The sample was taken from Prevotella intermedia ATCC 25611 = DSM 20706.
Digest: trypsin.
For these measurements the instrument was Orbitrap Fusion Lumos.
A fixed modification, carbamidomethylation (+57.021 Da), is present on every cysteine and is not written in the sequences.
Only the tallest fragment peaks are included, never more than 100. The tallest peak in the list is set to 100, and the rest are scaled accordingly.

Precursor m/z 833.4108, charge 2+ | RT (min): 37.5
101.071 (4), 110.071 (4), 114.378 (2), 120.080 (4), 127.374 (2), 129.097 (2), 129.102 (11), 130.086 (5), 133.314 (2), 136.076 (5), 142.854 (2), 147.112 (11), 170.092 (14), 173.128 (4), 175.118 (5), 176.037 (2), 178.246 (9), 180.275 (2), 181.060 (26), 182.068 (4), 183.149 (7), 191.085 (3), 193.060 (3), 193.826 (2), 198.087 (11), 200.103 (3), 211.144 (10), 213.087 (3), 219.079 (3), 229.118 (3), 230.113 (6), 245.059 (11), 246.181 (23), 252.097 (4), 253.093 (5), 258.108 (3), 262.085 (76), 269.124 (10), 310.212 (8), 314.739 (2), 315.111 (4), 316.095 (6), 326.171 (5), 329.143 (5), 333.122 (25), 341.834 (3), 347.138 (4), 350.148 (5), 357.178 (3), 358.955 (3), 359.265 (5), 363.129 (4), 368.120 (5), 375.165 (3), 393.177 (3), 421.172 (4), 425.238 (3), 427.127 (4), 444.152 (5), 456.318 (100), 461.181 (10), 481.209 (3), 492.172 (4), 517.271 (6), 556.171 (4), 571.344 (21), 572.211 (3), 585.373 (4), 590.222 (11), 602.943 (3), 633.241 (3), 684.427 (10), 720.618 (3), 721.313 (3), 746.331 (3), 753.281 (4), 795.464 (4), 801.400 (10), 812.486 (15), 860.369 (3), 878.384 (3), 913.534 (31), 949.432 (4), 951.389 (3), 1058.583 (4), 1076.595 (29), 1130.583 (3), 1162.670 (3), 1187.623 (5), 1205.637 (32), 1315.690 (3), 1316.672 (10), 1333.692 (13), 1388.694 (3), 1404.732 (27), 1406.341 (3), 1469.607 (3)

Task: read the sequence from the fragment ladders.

The precursor at m/z 833.4108 with charge 2+ has a neutral mass of 1664.807 Da.

The y ions, taken from the C-terminus, build up from water plus a proton (19.018):
y1 147.112: +128.094 = K
y2 246.181: +99.069 = V
y3 359.265: +113.084 = L/I
y4 456.318: +97.053 = P
y5 571.344: +115.026 = D
y6 684.427: +113.083 = L/I
y7 812.486: +128.059 = Q
y8 913.534: +101.048 = T
y9 1076.595: +163.061 = Y
y10 1205.637: +129.042 = E
y11 1333.692: +128.055 = Q
y12 1404.732: +71.040 = A
Step from the last y ion to MH+: 261.08 = tentatively C(+57.02) + T, or M(+15.99) + N, order unknown

Take a proton (1.007) as the start and read the b series from the N-terminus:
b2 262.085: +261.078 = tentatively C(+57.02) + T, or M(+15.99) + N, order unknown
b3 333.122: +71.037 = A
b4 461.181: +128.059 = Q
b5 590.222: +129.041 = E
b6 753.281: +163.059 = Y

These singly charged ions give only part of the sequence: <gap 261.078>AQEYTQLDPLVK. Read L as L or I.

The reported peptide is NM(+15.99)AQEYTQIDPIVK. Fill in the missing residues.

261.078 = NM(+15.99) (calculated 261.078)
Calculated mass 1664.808 Da; observed 1664.807 Da.

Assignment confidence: 0.99
Assignments: 101.071 immonium Q | 129.102 y1-H2O | 130.086 y1-NH3 | 136.076 immonium Y | 147.112 y1 | 183.149 int. PI-CO | 191.085 int. M(+15.99)A-CO | 198.087 b2-CH4SO | 200.103 int. AQ | 211.144 int. PI | 213.087 int. DP | 219.079 int. M(+15.99)A | 229.118 int. ID | 230.113 int. TQ | 245.059 b2-NH3 | 246.181 y2 | 258.108 int. QE | 262.085 b2 | 269.124 b3-CH4SO | 310.212 int. PIV | 315.111 b3-H2O | 316.095 b3-NH3 | 326.171 int. IDP | 329.143 int. AQE | 333.122 b3 | 347.138 int. M(+15.99)AQ | 357.178 int. QID | 359.265 y3 | 375.165 int. YTQ-H2O | 393.177 int. YTQ | 421.172 int. QEY | 425.238 int. DPIV | 444.152 b4-NH3 | 456.318 y4 | 461.181 b4 | 571.344 y5 | 572.211 b5-H2O | 590.222 b5 | 684.427 y6 | 753.281 b6 | 795.464 y7-NH3 | 812.486 y7 | 913.534 y8 | 1058.583 y9-H2O | 1076.595 y9 | 1187.623 y10-H2O | 1205.637 y10 | 1315.690 y11-H2O | 1316.672 y11-NH3 | 1333.692 y11 | 1404.732 y12